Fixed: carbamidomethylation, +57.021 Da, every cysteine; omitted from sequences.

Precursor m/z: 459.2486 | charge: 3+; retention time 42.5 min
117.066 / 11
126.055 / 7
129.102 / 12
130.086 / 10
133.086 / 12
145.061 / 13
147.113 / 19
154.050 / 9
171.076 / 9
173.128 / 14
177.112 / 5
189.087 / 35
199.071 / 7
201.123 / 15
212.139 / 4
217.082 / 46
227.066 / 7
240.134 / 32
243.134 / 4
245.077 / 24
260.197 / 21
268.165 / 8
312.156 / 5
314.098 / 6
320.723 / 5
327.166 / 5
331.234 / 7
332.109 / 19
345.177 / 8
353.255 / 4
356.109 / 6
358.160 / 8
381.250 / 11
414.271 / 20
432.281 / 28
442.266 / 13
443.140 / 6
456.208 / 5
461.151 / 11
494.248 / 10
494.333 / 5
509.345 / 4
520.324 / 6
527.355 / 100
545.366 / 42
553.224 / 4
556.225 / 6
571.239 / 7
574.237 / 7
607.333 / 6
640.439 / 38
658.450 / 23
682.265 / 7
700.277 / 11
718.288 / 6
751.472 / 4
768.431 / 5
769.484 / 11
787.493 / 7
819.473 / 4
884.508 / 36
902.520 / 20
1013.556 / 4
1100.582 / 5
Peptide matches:
1. GSISEDELITAIK (prob. 99%)
Theoretical neutral mass: 1374.7242 Da; Precursor mass error: -0.2 ppm; Share of listed intensity explained: 81%; Protein match: Reticulon-1 (RTN1, Q16799); Protein positions: 349-361
Peaks accounted for: 147.113 is y1 +K | 260.197 is y2 +I | 331.234 is y3 +A | 432.281 is y4 +T | 545.366 is y5 +I | 658.450 is y6 +L | 787.493 is y7 +E | 902.520 is y8 +D | 145.061 is b2 +GS | 345.177 is b4 +IS | 718.288 is b7 +EDE | 129.102 is y1-H2O | 130.086 is y1-NH3 | 414.271 is y4-H2O | 527.355 is y5-H2O | 640.439 is y6-H2O | 320.723 is y6-H2O++ | 769.484 is y7-H2O | 884.508 is y8-H2O | 1013.556 is y9-H2O | 1100.582 is y10-H2O | 607.333 is y11-H2O++ | 240.134 is b3-H2O | 327.166 is b4-H2O | 456.208 is b5-H2O | 571.239 is b6-H2O | 700.277 is b7-H2O | 117.066 is a2 | 173.128 is int SI-CO | 189.087 is int SE-CO | 199.071 is int SE-H2O | 201.123 is int SI | 217.082 is int SE | 227.066 is int ED-H2O | 243.134 is int EL | 245.077 is int ED | 314.098 is int SED-H2O | 332.109 is int SED | 358.160 is int DEL | 461.151 is int SEDE

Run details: Material from Homo sapiens was analysed. Enzyme used for proteolysis: trypsin. For these spectra the fragmentation method was HCD.